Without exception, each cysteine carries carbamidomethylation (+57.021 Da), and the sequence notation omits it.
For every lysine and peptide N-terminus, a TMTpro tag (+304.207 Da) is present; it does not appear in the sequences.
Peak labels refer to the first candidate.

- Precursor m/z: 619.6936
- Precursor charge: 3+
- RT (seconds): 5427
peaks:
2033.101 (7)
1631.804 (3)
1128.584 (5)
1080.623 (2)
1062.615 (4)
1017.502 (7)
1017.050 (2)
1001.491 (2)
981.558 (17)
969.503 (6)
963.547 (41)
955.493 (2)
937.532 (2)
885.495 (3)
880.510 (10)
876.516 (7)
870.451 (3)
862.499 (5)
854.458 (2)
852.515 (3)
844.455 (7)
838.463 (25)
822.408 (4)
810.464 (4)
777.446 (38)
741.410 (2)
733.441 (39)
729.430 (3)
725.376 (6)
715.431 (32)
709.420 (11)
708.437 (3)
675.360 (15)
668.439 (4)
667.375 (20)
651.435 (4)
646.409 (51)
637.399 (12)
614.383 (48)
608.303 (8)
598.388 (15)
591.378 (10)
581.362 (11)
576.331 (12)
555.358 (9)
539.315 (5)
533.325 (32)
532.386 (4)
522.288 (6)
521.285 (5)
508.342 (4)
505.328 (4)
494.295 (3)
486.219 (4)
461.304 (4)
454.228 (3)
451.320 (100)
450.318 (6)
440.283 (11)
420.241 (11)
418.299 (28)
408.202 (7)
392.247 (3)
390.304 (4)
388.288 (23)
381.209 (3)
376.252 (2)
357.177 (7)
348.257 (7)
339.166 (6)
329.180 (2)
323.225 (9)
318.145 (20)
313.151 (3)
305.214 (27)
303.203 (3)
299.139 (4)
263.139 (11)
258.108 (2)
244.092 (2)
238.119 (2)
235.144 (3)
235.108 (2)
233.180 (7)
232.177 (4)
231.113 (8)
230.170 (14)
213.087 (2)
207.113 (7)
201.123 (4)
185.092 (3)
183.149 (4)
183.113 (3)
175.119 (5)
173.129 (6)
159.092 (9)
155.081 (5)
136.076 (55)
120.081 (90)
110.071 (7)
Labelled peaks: 451.320 (y1) | 614.383 (y2) | 777.446 (y3) | 876.516 (y4) | 420.241 (b1) | 533.325 (b2) | 646.409 (b3) | 733.441 (b4) | 880.510 (b5) | 981.558 (b6) | 1080.623 (b7) | 715.431 (b4-H2O) | 862.499 (b5-H2O) | 963.547 (b6-H2O) | 1062.615 (b7-H2O) | 392.247 (a1) | 505.328 (a2) | 852.515 (a5) | 173.129 (internal IS-CO) | 183.113 (internal IS-H2O) | 201.123 (internal IS) | 207.113 (internal SF-CO) | 235.108 (internal SF) | 235.144 (internal VY-CO) | 263.139 (internal VY) | 120.081 (immonium F) | 136.076 (immonium Y) | 305.214 (cleaved tag)
Candidate: DLISFTVYYK [firm]
Modified residues: only the fixed ones; Molecular formula: C77[13C]14H139N13[15N]4O23; Calculated monoisotopic mass: 1856.0581 Da; Precursor error: +0.5 ppm; Matched intensity: 57%; Cleavages seen: 9 of 9; Source protein: Insulin-like growth factor 1 receptor (Igf1r, P24062); Position in protein: 520-529

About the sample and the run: Material from Rattus norvegicus was analysed. Recorded for this sample: material: hippocampus; time: young adult (8 weeks old at start); tmt mix: ethanol gavage and water gavage rats; fraction: 17. The proteins had been digested by trypsin. The instrument in this experiment was Q Exactive HF.